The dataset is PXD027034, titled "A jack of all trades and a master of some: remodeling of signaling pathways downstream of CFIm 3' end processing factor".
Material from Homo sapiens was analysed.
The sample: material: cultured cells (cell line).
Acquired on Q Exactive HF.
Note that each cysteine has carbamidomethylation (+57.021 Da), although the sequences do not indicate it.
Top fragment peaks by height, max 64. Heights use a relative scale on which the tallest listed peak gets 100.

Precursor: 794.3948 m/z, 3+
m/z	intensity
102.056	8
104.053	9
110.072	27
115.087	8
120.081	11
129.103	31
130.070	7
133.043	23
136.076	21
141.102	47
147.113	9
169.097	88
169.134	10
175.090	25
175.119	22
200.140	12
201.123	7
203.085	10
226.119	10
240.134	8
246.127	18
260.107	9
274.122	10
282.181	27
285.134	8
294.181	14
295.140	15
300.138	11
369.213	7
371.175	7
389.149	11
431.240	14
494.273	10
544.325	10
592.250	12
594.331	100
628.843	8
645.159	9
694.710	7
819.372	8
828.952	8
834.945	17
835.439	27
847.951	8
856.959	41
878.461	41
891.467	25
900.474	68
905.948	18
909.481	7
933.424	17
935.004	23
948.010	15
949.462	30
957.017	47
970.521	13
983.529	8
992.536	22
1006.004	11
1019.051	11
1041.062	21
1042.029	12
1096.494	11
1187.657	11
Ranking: unassigned